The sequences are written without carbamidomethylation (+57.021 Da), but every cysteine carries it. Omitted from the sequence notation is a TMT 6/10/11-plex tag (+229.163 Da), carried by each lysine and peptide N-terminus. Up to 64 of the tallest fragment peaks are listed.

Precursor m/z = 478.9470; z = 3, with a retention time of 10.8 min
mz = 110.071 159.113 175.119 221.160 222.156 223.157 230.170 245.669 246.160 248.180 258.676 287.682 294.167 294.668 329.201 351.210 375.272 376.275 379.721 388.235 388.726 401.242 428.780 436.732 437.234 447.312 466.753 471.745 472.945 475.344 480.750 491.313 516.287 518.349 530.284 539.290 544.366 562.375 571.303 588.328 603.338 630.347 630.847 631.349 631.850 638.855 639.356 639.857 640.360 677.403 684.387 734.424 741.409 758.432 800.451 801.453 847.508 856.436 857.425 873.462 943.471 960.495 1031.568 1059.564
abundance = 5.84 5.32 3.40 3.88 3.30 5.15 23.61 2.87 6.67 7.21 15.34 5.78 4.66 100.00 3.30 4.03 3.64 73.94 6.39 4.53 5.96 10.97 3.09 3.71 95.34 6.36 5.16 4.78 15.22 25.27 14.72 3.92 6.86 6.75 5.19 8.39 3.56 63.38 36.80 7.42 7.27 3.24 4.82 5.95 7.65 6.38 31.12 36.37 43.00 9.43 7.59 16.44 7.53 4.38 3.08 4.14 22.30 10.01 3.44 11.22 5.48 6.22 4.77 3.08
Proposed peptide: RSDLGDSVK
Conf.: 0.99
Formula: C55[13C]8H109N15[15N]2O20 | Precursor mass error: -3.6 ppm | Share of listed intensity explained: 66% | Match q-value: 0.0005 | From protein: MICOS complex subunit MIC60 (CTHT_0073820, G0SHY5) | Neutral mass: 1433.819 Da | Order taken from the database: R1-D3
Assigned peaks: 230.170 (whole tag), 294.668 (b3 2+), 351.210 (b4 2+), 376.275 (y1), 379.721 (b5 2+), 437.234 (b6 2+), 471.745 (b7-H2O 2+), 472.945 (parent-H2O 3+), 475.344 (y2), 480.750 (b7 2+), 530.284 (b8 2+), 544.366 (y3-H2O), 562.375 (y3), 571.303 (b3-NH3), 588.328 (b3), 677.403 (y4), 684.387 (b4-NH3), 734.424 (y5), 741.409 (b5-NH3), 758.432 (b5), 847.508 (y6), 856.436 (b6-NH3), 873.462 (b6), 943.471 (b7-NH3), 960.495 (b7), 1031.568 (a8), 1059.564 (b8)

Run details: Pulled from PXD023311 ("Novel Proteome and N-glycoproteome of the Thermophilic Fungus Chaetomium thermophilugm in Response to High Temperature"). Origin (species): Thermochaetoides thermophila. The sample: strain: CGMCC 3.17990; material: mycelium; medium: CCM medium; time: 3 days growth; temperature: 30, 50 and 55 °C mixed in one TMT set; fraction: 16. Protease for the digest: trypsin. Instrument: Q Exactive Plus (fragmentation by HCD).